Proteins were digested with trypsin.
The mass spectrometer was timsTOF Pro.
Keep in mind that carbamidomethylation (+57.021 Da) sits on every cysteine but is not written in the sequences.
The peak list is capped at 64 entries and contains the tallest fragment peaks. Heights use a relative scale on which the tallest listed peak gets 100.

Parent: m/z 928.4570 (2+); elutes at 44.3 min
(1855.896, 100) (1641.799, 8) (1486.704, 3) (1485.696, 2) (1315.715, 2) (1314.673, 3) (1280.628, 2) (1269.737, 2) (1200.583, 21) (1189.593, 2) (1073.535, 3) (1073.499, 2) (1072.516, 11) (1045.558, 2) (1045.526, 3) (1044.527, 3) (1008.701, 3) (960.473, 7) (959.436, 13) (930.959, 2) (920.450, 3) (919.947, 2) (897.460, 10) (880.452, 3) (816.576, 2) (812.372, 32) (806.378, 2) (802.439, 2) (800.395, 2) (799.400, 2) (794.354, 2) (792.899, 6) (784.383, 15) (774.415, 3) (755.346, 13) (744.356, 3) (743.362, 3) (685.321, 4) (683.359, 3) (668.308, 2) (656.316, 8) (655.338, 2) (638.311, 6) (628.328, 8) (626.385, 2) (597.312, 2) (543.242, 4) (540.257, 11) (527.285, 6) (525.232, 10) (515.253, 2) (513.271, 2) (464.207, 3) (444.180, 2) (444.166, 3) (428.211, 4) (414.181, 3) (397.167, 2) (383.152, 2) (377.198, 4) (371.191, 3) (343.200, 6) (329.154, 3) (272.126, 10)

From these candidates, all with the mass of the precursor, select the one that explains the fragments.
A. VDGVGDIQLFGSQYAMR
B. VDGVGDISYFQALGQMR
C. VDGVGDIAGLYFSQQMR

Option A, VDGVGDIQLFGSQYAMR.

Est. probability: 0.99
Peak annotations: p 1855.896, y7 812.372, y10 1200.583, b8 784.383, y8 959.436, y6 755.346, y4 540.257, y9 1072.516, b9 897.460, b3 272.126, b6-H2O 525.232, y15 1641.799, b7 656.316, a7 628.328, b7-H2O 638.311, y14++ 792.899, y3 377.198, b6 543.242, b5 428.211, p-NH3++ isotope 920.450, b10 isotope 1045.526, b9-NH3 880.452, b10 1044.527, y13 isotope 1486.704, b4 371.191, y13++ 743.362, y5 668.308, y7-H2O 794.354, p-NH3++ 919.947, y13 1485.696